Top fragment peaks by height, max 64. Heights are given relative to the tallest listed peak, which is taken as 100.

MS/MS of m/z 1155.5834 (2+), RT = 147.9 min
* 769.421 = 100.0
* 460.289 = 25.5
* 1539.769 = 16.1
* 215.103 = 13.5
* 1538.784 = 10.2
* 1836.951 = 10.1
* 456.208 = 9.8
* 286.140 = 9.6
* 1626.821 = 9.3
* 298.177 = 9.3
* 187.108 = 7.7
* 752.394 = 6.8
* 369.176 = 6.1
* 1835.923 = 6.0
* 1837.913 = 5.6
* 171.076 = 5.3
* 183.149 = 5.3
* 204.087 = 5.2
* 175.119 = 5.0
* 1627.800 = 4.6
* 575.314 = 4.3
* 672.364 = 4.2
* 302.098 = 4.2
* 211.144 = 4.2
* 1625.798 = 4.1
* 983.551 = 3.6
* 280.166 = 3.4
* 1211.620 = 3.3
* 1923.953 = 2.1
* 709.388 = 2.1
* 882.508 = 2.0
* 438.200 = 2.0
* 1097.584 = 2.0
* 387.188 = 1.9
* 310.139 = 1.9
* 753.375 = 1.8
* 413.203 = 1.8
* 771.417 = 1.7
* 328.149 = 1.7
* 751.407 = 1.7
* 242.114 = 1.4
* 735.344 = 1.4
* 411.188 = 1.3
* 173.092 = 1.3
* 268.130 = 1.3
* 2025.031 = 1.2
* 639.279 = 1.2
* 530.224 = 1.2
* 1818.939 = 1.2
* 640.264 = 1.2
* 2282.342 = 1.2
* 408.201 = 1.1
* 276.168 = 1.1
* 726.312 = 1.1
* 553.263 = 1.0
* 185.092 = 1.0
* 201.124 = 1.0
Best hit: DVATSPISPTEN(deam)NTIPPDALTR (prob. 55%) or DVATSPISPTENNTIPPDALTR with an M+1 precursor (prob. 15%) or DVATSPISPTENN(deam)TIPPDALTR (prob. 10%)
Measured neutral mass: 2309.152 Da
Identified fragments for the first candidate: 173.092 internal-AT | 175.119 y(1) | 183.149 internal-PI-CO | 185.092 internal-SP | 187.108 a(2) | 201.124 internal-IS | 211.144 internal-PI | 215.103 b(2) | 268.130 b(3)-H2O | 276.168 y(2) | 280.166 internal-SPI-H2O | 286.140 b(3) | 298.177 internal-SPI | 310.139 internal-PPD | 328.149 internal-PTE | 369.176 b(4)-H2O | 387.188 b(4) | 456.208 b(5)-H2O | 460.289 y(4) | 553.263 b(6)-H2O | 575.314 y(5) | 672.364 y(6) | 751.407 y(7)-H2O | 752.394 y(7)-NH3 | 753.375 b(8)-H2O | 769.421 y(7) | 882.508 y(8) | 983.551 y(9) | 1097.584 y(10) | 1539.769 y(14) | 1626.821 y(15) | 1818.939 y(17)-H2O | 1836.951 y(17) | 1923.953 y(18) | 2025.031 y(19)

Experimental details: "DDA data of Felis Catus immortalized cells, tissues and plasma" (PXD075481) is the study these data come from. Source organism: Felis catus. Sample details: material: brain tissue; health: healthy. Digest: trypsin. Instrument: Q Exactive HF; fragmentation: HCD.